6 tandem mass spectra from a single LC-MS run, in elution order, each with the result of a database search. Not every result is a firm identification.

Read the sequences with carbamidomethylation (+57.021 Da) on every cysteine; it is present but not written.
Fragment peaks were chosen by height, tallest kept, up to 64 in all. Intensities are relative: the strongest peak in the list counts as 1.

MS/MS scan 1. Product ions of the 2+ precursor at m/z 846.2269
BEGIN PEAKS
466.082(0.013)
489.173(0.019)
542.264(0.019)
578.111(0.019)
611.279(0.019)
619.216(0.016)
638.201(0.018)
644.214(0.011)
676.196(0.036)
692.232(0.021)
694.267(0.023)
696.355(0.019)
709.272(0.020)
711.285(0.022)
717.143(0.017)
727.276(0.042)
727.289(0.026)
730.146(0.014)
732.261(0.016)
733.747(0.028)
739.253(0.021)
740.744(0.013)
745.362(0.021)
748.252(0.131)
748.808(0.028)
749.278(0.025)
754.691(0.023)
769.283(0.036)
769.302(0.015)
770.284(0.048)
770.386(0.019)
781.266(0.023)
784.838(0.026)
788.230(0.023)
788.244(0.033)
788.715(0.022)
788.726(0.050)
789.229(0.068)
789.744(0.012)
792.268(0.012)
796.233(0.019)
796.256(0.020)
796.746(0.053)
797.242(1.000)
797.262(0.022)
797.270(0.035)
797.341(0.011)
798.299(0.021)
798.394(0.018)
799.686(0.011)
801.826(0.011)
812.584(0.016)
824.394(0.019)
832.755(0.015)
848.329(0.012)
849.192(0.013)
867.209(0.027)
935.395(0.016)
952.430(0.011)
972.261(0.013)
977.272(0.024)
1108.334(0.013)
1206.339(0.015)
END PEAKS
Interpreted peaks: none
Best hit: none found

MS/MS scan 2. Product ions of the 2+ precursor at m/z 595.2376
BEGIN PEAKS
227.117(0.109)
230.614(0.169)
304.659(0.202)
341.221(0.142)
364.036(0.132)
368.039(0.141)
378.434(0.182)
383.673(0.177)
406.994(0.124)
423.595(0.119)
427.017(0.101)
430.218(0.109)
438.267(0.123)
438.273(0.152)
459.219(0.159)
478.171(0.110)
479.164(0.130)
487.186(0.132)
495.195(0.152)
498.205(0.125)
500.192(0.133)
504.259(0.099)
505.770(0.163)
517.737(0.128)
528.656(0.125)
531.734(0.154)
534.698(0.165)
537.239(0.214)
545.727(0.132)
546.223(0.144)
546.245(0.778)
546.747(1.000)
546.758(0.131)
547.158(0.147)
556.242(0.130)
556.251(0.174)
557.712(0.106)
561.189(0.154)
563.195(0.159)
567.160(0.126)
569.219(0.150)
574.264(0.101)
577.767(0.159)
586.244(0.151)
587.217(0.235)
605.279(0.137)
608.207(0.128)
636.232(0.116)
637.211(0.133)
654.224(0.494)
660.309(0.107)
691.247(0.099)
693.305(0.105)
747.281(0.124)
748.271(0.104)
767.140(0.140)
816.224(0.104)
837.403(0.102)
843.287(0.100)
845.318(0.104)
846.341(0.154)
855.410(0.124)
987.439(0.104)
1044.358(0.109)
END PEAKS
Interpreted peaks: none
Best hit: no peptide assigned

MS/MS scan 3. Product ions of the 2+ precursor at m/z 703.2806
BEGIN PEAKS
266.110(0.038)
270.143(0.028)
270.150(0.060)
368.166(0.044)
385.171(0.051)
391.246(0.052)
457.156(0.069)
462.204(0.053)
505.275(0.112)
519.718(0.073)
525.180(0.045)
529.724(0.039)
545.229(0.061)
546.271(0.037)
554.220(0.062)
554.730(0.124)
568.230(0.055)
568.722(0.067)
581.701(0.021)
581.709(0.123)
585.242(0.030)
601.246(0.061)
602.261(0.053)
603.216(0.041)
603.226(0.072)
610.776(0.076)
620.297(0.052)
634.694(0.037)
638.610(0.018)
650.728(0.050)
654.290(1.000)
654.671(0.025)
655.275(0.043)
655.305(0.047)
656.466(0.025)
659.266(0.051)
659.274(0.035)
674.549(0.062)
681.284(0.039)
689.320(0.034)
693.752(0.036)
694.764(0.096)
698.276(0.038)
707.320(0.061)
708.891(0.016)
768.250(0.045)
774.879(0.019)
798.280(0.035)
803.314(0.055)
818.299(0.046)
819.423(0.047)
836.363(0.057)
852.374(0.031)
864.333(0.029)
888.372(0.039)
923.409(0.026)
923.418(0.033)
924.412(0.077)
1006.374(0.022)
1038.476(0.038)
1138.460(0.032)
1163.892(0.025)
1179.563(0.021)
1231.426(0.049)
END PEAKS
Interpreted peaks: none
Best hit: no peptide assigned

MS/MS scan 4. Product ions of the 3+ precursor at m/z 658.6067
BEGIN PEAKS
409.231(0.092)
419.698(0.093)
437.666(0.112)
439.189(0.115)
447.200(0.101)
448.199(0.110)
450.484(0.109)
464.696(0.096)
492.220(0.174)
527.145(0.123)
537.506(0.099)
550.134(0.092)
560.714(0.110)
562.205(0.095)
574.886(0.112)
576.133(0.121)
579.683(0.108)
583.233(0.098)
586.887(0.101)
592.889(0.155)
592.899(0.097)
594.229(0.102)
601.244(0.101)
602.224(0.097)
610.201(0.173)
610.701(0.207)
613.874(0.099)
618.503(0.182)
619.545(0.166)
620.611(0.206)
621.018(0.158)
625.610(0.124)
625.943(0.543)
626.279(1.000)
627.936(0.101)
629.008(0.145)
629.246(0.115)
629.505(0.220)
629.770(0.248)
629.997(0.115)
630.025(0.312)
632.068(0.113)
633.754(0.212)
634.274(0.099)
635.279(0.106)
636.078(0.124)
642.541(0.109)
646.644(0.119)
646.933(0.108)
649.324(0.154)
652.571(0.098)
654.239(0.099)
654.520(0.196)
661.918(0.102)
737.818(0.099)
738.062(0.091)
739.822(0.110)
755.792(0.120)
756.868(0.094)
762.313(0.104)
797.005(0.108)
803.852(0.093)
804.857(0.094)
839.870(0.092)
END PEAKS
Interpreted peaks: none
Best hit: unassigned

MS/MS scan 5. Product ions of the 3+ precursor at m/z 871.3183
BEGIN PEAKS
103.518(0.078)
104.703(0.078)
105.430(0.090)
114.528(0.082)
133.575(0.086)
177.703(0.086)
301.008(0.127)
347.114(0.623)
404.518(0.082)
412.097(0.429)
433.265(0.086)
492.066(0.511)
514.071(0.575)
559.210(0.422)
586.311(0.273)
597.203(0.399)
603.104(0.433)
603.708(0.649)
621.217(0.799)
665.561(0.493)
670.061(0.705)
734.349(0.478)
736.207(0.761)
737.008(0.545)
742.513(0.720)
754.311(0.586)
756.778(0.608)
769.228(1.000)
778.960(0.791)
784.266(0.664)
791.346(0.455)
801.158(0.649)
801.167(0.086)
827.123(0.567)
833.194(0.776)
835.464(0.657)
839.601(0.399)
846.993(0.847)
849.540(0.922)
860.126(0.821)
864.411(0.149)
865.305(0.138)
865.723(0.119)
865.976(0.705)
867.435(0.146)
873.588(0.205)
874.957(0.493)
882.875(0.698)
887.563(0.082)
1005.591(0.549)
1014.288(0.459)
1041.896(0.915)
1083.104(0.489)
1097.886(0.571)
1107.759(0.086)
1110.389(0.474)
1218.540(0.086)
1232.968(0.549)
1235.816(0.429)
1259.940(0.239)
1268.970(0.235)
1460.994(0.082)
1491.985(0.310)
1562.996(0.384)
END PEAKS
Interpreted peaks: none
Best hit: not identified

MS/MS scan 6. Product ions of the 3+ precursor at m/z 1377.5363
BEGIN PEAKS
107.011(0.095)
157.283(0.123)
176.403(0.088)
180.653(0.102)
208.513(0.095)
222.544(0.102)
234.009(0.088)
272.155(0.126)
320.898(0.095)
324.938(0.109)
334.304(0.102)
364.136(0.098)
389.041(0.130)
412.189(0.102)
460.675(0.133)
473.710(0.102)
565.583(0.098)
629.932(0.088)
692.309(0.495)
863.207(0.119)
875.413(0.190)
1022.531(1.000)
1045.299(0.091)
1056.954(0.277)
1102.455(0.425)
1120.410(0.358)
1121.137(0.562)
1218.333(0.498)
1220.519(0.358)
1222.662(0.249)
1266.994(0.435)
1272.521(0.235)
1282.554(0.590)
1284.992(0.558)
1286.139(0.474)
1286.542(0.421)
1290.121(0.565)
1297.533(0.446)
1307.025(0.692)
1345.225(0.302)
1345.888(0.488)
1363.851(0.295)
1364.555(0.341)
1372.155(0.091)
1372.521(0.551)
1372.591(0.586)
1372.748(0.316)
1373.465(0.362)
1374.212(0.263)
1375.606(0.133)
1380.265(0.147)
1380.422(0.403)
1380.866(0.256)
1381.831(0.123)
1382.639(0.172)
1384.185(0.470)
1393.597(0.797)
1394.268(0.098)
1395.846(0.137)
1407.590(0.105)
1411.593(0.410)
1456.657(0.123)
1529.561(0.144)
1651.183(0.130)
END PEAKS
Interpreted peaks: none
Best hit: none found

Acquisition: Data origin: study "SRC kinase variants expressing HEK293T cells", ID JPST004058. Organism: Homo sapiens. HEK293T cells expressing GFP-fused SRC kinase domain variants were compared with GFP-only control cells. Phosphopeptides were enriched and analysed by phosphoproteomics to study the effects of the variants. Experimental condition: strain: HEK293T; material: cell lysate; extract: TiO2 phosphopeptide enrichment. Enzymatic digestion was performed using trypsin.